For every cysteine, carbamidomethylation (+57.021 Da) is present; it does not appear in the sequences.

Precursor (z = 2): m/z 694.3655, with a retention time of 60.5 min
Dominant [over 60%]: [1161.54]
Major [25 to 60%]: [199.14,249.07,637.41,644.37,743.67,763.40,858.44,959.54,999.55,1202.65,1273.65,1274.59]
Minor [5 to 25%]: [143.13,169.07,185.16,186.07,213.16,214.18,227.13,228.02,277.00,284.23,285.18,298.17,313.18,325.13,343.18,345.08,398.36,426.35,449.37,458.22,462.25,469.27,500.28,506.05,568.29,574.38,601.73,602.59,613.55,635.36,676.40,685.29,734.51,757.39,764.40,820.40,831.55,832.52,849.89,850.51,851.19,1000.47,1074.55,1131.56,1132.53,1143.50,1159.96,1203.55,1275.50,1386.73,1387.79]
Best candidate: ILSDTTLWLCR(+10.01) (99%)
PTMs: a heavy SILAC label on R11
Formula: C55[13C]6H100N12[15N]4O18S
Calculated monoisotopic mass: 1386.7205 Da
Precursor error: -2.9 ppm
Explained intensity: 33%
Measured neutral mass: 1386.716 Da
Order taken from the database: none
Matched peaks: 185.16 (y1); 199.14 (a2); 227.13 (b2); 345.08 (y2); 458.22 (y3); 644.37 (y4); 685.29 (precursor-H2O++); 757.39 (y5); 858.44 (y6); 959.54 (y7); 1074.55 (y8); 1143.50 (y9-H2O); 1161.54 (y9); 1274.59 (y10); 1275.50 (y10 isotope)

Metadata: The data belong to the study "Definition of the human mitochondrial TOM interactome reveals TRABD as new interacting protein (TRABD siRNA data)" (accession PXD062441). The sample under study is from Homo sapiens. The study maps the human mitochondrial TOM complex interactome and identifies TRABD as a new interactor. In this dataset, HEK293 cells were treated with TRABD siRNA or non-targeting siRNA, SILAC labelled, and lysates were mixed to measure the effect of TRABD knockdown on the cellular proteome, in four biological replicates with a label switch. Experimental condition: strain: HEK293 Flp-In T-REx; material: whole cell lysate; medium: SILAC DMEM high glucose with 10% dialyzed FBS; time: 72 h after siRNA transfection; silac mix: TRABD siRNA versus non-targeting siRNA. Proteins were digested with trypsin. These are HCD spectra acquired on Orbitrap Ascend. The fragment scans are low resolution (about ±0.5 m/z).